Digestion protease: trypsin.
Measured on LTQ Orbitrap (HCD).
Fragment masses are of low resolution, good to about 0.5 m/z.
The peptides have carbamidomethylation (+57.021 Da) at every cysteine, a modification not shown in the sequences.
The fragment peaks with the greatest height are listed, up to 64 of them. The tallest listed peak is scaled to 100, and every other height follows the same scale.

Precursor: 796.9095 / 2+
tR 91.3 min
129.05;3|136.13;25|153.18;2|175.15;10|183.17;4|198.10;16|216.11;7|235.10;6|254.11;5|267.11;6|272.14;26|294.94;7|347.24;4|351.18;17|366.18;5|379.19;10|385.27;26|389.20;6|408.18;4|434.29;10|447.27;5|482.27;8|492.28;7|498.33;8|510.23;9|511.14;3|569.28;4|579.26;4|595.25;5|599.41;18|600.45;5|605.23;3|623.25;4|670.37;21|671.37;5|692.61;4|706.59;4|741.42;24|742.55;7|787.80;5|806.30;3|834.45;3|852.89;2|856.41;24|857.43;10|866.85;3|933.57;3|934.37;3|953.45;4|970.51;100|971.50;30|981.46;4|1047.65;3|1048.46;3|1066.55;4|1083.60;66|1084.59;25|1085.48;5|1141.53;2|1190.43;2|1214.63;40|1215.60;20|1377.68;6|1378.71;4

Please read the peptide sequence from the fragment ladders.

The uncharged mass of the precursor at m/z 796.9095 (2+) is 1591.804 Da.

y ladder, starting at 19.018 for water plus a proton, read from the C-terminus:
y1 175.15: +156.13 = R
y2 272.14: +96.99 = P
y3 385.27: +113.13 = L/I
y4 498.33: +113.06 = L/I
y5 599.41: +101.08 = T
y6 670.37: +70.96 = A
y7 741.42: +71.05 = A
y8 856.41: +114.99 = D
y9 970.51: +114.10 = N
y10 1083.60: +113.09 = L/I
y11 1214.63: +131.03 = M
y12 1377.68: +163.05 = Y
Going from the last y ion to the whole peptide (MH+): 215.13 = a gap that fits K/Q + S, or N + T (order open)

The b series is read from the N-terminus and starts from a proton (1.007):
b ion 216.11: +215.10 = a gap that fits K/Q + S, or N + T (order open)
b ion 379.19: +163.08 = Y
b ion 510.23: +131.04 = M
b ion 623.25: +113.02 = L/I

Result: [gap 215.10]YMLNDAATLLPR, incomplete where a mass is shown. I and L are not distinguished.

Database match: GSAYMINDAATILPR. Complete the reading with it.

GSA accounts for the 215.10 gap (calc. 215.091).
The whole peptide comes to 1591.803 Da, against 1591.804 measured.

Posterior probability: 0.99
Peak labels:
* 136.13 = imm Y
* 175.15 = y1
* 198.10 = b3-H2O
* 216.11 = b3
* 254.11 = y2-H2O
* 272.14 = y2
* 351.18 = a4
* 379.19 = b4
* 385.27 = y3
* 482.27 = a5
* 492.28 = b5-H2O
* 498.33 = y4
* 510.23 = b5
* 511.14 = b5 isotope
* 595.25 = a6
* 599.41 = y5
* 600.45 = y5 isotope
* 605.23 = b6-H2O
* 623.25 = b6
* 670.37 = y6
* 671.37 = y6 isotope
* 741.42 = y7
* 742.55 = y7 isotope
* 834.45 = b8-H2O
* 856.41 = y8
* 857.43 = y8 isotope
* 953.45 = y9-NH3
* 970.51 = y9
* 971.50 = y9 isotope
* 1066.55 = y10-NH3
* 1083.60 = y10
* 1084.59 = y10 isotope
* 1214.63 = y11
* 1215.60 = y11 isotope
* 1377.68 = y12
* 1378.71 = y12 isotope